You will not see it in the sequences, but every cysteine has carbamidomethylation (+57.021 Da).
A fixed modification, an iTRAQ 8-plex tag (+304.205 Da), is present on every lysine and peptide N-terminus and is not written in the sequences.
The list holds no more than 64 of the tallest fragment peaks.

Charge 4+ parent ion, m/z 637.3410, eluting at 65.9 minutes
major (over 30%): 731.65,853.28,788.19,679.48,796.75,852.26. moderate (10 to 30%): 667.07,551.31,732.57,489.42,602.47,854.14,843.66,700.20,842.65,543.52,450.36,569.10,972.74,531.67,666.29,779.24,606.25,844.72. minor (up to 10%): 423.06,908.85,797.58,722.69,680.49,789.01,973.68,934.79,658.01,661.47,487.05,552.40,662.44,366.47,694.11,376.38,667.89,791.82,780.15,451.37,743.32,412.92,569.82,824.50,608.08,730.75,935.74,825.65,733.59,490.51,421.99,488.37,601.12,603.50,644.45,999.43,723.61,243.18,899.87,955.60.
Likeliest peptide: ALLELQLEPEELYQTFQR with a sodium ion in place of a proton (+21.982 Da); the site is not settled (very likely, 90%)
Peak labels: 376.38 = b1+; 421.99 = y6++; 423.06 = b5++; 450.36 = y3+; 451.37 = y3+ iso1; 489.42 = b2+; 490.51 = b2+ iso1; 551.31 = y4+; 552.40 = y4+ iso1; 602.47 = b3+; 603.50 = b3+ iso1; 661.47 = y5-H2O+; 679.48 = y5+; 680.49 = y5+ iso1; 731.65 = y11++ or b4+; 788.19 = y12++; 796.75 = b11++; 824.50 = y6-H2O+; 842.65 = y6+; 852.26 = y13++; 853.28 = b12++; 908.85 = y14++; 934.79 = b13++; 972.74 = b6+; 973.68 = b6+ iso1

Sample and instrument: Organism: Rattus rattus. Sample conditions: material: INS-1E insulinoma cells; strain: INS-1E. Proteolytic enzyme: trypsin. Data were collected with CID fragmentation on LTQ Orbitrap Velos. Fragments were measured at unit resolution, so match them within 0.5 m/z.